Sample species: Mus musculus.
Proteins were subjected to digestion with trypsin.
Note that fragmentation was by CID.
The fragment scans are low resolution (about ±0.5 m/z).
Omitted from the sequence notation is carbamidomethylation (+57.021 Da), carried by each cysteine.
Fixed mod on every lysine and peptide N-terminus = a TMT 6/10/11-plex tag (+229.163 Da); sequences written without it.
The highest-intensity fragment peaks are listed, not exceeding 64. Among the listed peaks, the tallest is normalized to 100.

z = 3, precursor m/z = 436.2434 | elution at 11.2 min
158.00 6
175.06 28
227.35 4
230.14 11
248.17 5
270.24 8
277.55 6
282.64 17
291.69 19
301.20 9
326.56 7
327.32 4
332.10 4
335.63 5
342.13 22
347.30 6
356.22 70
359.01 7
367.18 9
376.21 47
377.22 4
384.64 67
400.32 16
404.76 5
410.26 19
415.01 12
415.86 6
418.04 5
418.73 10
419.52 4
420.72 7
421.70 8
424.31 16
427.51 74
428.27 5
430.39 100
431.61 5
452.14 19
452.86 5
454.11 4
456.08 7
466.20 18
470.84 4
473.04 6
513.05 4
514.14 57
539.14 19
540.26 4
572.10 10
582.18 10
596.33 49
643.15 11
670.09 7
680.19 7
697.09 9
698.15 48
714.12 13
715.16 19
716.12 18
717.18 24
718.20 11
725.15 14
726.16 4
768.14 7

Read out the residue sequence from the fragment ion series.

Precursor: m/z 436.2434; charge: 3+; neutral mass: 1305.708 Da.

The y ladder begins at 19.018 (water plus a proton) and is read from the C-terminus:
y1 376.21: +357.19 = K(+229.16)
y2 539.14: +162.93 = Y
y3 596.33: +57.19 = G
y4 725.15: +128.82 = E
Remaining mass between the last y ion and MH+: 581.57 = a stretch that the mass alone does not identify

The b ladder begins at 1.007 (a proton) and is read from the N-terminus:
b1 367.18: +366.17 = H with the terminal +229.16
b2 454.11: +86.93 = S
b3 582.18: +128.07 = Q
b 768.14: +185.96 = a gap (could be W, or A + D, or E + G, or S + V, in either order)
Delta mass, final b ion to full peptide (MH+ minus water): 520.57 = a gap (could be K(+229.16) + Y, in either order)

The match is HSQEGYK (calculated mass 1305.708 Da).

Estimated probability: 0.99
Ion assignments:
y1 376.21
y2 539.14
y3 596.33
y4 725.15
y5(2+) 427.51
y6(2+) 470.84
b1 367.18
b2 454.11
b3 582.18
b3(2+) 291.69
b4(2+) 356.22
b5 768.14
b5(2+) 384.64
b6(2+) 466.20
precursor-H2O(3+) 430.39
y1 iso1 377.22
y2 iso1 540.26
y4 iso1 726.16